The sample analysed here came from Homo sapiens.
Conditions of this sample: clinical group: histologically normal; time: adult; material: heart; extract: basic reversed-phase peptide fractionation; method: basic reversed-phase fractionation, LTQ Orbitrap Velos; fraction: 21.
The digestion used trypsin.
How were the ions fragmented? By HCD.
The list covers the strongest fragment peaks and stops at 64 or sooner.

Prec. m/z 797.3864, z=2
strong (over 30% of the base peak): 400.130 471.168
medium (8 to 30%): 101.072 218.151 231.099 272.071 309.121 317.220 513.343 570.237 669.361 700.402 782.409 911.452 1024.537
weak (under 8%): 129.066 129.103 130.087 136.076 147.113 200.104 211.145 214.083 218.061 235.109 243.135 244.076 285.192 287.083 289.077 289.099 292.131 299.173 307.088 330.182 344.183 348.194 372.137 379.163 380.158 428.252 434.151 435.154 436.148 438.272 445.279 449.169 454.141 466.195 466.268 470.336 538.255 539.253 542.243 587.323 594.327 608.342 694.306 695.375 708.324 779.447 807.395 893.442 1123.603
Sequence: [Gln->pyro-Glu]-QC[Carbamidomethyl]QAVIESSYQVAK
Match confidence: confident
Formula: C68H108N18O24S; Error: +4.9 ppm; Explained intensity: 67%; Cleavages seen: 12 of 13; Neutral mass: 1592.758 Da; Order not shown by the fragments: Q1-C2
What each peak is: 400.130 b3, 471.168 b4, 1024.537 y9, 911.452 y8, 272.071 b2, 570.237 b5, 218.151 y2, 782.409 y7, 317.220 y3, 101.072 Q immonium, 147.113 y1, 1123.603 y10, 445.279 y4, 292.131 internal YQ, 244.076 a2, 129.103 y1-H2O, 428.252 y4-NH3, 608.342 y5, 289.099 internal C[Carbamidomethyl]Q, 466.195 internal SSYQ, 136.076 Y immonium, 893.442 y8-H2O, 379.163 internal SYQ, 200.104 internal QA, 695.375 y6, 542.243 a5, 299.173 internal QAV, 372.137 a3, 454.141 b4-NH3, 130.087 y1-NH3, 243.135 internal IE